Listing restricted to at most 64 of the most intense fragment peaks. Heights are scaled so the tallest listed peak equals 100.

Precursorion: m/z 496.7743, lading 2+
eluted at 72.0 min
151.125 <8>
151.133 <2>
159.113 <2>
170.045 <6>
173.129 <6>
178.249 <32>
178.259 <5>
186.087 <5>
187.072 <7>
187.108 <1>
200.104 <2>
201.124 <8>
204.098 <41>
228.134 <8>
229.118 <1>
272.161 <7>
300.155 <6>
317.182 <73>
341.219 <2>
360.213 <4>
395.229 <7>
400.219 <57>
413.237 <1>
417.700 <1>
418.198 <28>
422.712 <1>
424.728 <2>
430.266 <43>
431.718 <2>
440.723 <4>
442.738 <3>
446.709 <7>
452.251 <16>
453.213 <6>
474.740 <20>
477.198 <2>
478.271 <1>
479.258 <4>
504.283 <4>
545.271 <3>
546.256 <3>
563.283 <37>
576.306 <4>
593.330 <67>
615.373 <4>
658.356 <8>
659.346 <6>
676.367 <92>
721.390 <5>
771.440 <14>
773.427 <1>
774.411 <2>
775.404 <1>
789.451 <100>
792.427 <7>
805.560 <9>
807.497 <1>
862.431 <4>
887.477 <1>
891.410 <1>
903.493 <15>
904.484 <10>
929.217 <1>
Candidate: SLAQYLINA, 0.99
PTMs: none
Calculated mass: 991.5338 Da
Matched intensity: 76%
Bond coverage: 7 of 8
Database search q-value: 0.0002
Explained peaks: 789.451 = b7, 676.367 = b6, 317.182 = y3, 593.330 = y5, 400.219 = b4, 430.266 = y4, 204.098 = y2, 563.283 = b5, 903.493 = b8, 771.440 = b7-H2O, 201.124 = b2, 228.134 = IN internal, 658.356 = b6-H2O, 187.072 = y2-NH3, 272.161 = b3, 792.427 = y7, 300.155 = y3-NH3, 659.346 = b6-NH3, 173.129 = a2, 186.087 = y2-H2O, 721.390 = y6, 504.283 = YLIN internal, 576.306 = y5-NH3, 545.271 = b5-H2O, 546.256 = b5-NH3, 341.219 = LIN internal, 200.104 = AQ internal, 413.237 = y4-NH3, 775.404 = y7-NH3

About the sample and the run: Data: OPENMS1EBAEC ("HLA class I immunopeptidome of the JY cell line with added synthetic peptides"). This sample is of Homo sapiens origin. Undigested sample; no protease applied. Fragmentation used: CID.